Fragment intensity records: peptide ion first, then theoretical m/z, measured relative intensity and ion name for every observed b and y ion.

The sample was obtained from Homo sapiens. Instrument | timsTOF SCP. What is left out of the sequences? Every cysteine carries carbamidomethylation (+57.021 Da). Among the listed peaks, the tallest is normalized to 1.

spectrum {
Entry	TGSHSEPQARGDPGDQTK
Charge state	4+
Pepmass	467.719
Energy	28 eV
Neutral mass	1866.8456
# ProductMz	Intensity	ion
376.219	0.86	y3
383.167	0.15	b4
448.199	0.76	b9++
470.199	1.00	b5
491.246	0.58	y4
522.757	0.61	y10++
548.267	0.52	y5
554.760	0.80	b11++
599.242	0.60	b6
612.274	0.93	b12++
635.313	0.60	y12++
645.320	0.70	y6
699.834	0.49	y13++
743.350	0.70	y14++
760.347	0.55	y7
817.369	0.55	y8
895.390	0.26	b9
}

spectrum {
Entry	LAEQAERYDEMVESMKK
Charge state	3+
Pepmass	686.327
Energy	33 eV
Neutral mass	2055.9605
# ProductMz	Intensity	ion
275.208	0.23	y2
311.665	0.10	y5++
314.171	0.24	b3
361.199	0.10	y6++
399.709	0.30	b7++
406.248	0.12	y3
426.720	0.10	y7++
442.230	0.32	b4
481.241	0.02	b8++
491.241	0.10	y8++
493.280	0.35	y4
513.267	0.08	b5
538.754	0.18	b9++
548.754	0.20	y9++
603.275	0.20	b10++
622.323	0.40	y5
630.286	0.10	y10++
642.309	0.06	b6
668.796	0.21	b11++
708.336	0.19	y11++
718.330	0.10	b12++
721.391	0.18	y6
772.858	0.35	y12++
782.851	0.11	b13++
798.410	0.13	b7
808.376	0.55	y13++
826.367	0.14	b14++
852.432	0.14	y7
872.406	0.44	y14++
936.927	1.00	y15++
955.935	0.12	b16++
961.474	0.08	b8
972.445	0.71	y16++
981.474	0.10	y8
1076.501	0.09	b9
1096.501	0.04	y9
1205.543	0.08	b10
1259.565	0.07	y10
1336.584	0.05	b11
1435.652	0.04	b12
}

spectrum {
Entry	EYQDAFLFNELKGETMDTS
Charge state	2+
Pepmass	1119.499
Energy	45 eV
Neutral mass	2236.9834
# ProductMz	Intensity	ion
322.124	0.71	y3
453.165	0.26	y4
536.199	1.00	b4
554.213	0.82	y5
740.277	0.44	y7
754.304	0.19	b6
867.388	0.46	b7
868.372	0.56	y8
1014.457	0.40	b8
1110.498	0.85	y10
1371.610	0.23	y12
}

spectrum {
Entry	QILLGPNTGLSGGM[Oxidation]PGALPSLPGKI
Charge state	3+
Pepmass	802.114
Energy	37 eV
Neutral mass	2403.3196
# ProductMz	Intensity	ion
317.218	0.04	y3
355.234	0.49	b3
414.271	1.00	y4
468.318	0.35	b4
525.321	0.37	y11++
598.839	0.10	y12++
614.387	0.26	y6
655.860	0.50	y14++
699.376	0.42	y15++
711.440	0.61	y7
736.435	0.12	b7
755.919	0.43	y16++
824.524	0.40	y8
837.483	0.31	b8
894.504	0.24	b9
895.561	0.27	y9
1007.588	0.23	b10
1049.635	0.35	y11
1094.620	0.05	b11
1151.642	0.41	b12
1355.699	0.40	b14
}

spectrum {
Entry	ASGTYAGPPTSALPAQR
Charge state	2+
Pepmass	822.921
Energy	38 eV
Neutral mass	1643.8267
# ProductMz	Intensity	ion
303.178	0.94	y2
317.146	0.92	b4
471.267	1.00	y4
551.246	0.92	b6
608.267	0.92	b7
655.389	0.80	y6
705.320	0.58	b8
843.468	0.46	y8
1037.574	0.83	y10
1094.595	0.13	y11
1174.574	0.51	b13
}

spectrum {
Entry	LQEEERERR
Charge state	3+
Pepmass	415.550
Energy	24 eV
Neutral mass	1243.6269
# ProductMz	Intensity	ion
242.150	0.08	b2
331.220	0.20	y2
371.193	0.14	b3
373.207	0.20	y5++
437.728	0.19	y6++
500.235	0.13	b4
502.249	1.00	y7++
535.765	0.23	b8++
566.279	0.70	y8++
616.364	0.16	y4
745.406	0.12	y5
}

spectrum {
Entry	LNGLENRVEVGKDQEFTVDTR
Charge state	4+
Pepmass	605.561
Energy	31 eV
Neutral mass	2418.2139
# ProductMz	Intensity	ion
276.167	0.64	y2
391.194	1.00	y3
399.217	0.76	b7++
490.262	0.90	y4
591.310	0.77	y5
591.317	0.69	b11++
648.315	0.87	y11++
697.849	0.97	y12++
738.378	0.76	y6
867.421	0.76	y7
946.977	0.81	y16++
995.479	0.54	y8
1110.506	0.27	y9
1295.623	0.55	y11
}

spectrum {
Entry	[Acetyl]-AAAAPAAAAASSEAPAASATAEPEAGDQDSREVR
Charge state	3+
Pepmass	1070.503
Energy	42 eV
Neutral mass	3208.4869
# ProductMz	Intensity	ion
256.129	0.18	b3
327.166	0.69	b4
495.256	0.55	b6
566.293	0.65	b7
637.330	0.86	b8
708.367	0.51	b9
779.405	0.41	b10
866.437	0.72	b11
1028.980	0.75	y20++
1064.499	1.00	y21++
1153.548	0.17	b14
1172.536	0.45	y23++
1287.089	0.95	y26++
}

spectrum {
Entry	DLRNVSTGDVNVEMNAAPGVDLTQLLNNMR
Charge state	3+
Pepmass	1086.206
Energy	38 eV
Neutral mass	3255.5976
# ProductMz	Intensity	ion
306.159	0.41	y2
385.219	0.41	b3
420.202	0.54	y3
422.220	0.62	b8++
534.245	0.30	y4
586.289	0.52	b11++
598.331	0.33	b5
635.823	0.70	b12++
647.329	0.33	y5
685.363	0.41	b6
700.344	0.83	b13++
735.890	0.59	y13++
760.413	0.41	y6
771.409	1.00	y14++
786.410	0.28	b7
806.927	0.79	y15++
822.886	0.53	b15++
858.404	0.50	b16++
888.472	0.63	y7
893.923	0.72	b17++
989.520	0.60	y8
993.990	0.83	y18++
1020.494	0.48	b20++
1057.527	0.43	b10
1102.604	0.38	y9
1270.639	0.83	b12
1373.721	0.12	y12
1470.773	0.52	y13
}

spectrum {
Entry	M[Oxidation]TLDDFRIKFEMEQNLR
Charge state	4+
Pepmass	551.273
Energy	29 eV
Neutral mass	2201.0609
# ProductMz	Intensity	ion
249.090	0.32	b2
288.203	0.28	y2
402.246	0.64	y3
530.305	0.54	y4
533.753	0.64	y8++
642.326	0.12	b10++
654.342	0.63	y10++
659.347	1.00	y5
732.393	0.39	y11++
772.368	0.42	b12++
790.388	0.11	y6
863.441	0.31	y13++
919.430	0.43	y7
920.954	0.61	y14++
1066.499	0.28	y8
}

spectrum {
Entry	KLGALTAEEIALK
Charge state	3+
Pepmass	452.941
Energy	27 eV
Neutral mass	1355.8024
# ProductMz	Intensity	ion
260.197	0.42	y2
331.234	0.76	y3
370.245	0.64	b4
444.318	0.83	y4
483.329	0.58	b5
573.361	0.43	y5
584.377	0.52	b6
655.414	0.42	b7
702.403	1.00	y6
773.440	0.39	y7
784.456	0.57	b8
874.488	0.46	y8
913.499	0.06	b9
}

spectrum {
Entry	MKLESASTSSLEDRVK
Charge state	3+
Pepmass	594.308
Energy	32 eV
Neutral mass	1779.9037
# ProductMz	Intensity	ion
373.227	0.60	b3
380.222	0.85	y6++
402.282	0.77	y3
502.269	0.76	b4
517.309	0.43	y4
517.777	0.81	y9++
561.293	0.73	y10++
589.301	0.44	b5
596.812	0.55	y11++
646.352	0.59	y5
660.339	0.14	b6
704.849	0.46	y13++
747.371	0.42	b7
759.436	0.50	y6
761.391	0.39	y14++
825.439	1.00	y15++
846.468	0.40	y7
848.418	0.26	b8
933.500	0.52	y8
1034.548	0.14	y9
1121.580	0.39	y10
1408.691	0.06	y13
}

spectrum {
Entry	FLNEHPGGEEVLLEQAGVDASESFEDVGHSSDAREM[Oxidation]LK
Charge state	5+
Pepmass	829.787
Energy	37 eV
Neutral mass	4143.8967
# ProductMz	Intensity	ion
261.160	0.76	b2
375.203	0.67	b3
382.210	0.75	y6++
491.225	0.97	b9++
555.746	0.85	b10++
605.280	1.00	b11++
623.796	0.71	y11++
641.304	0.78	b5
661.822	0.71	b12++
692.376	0.30	y5
718.364	0.66	b13++
730.844	0.95	y13++
782.886	0.54	b14++
846.915	0.89	b15++
852.400	0.33	b8
882.434	0.52	b16++
912.415	0.76	y16++
976.936	0.27	y17++
1020.452	0.59	y18++
1055.971	0.67	y19++
1110.485	0.31	b10
1113.484	0.58	y20++
1163.019	0.37	y21++
1191.529	0.67	y22++
1209.553	0.29	b11
}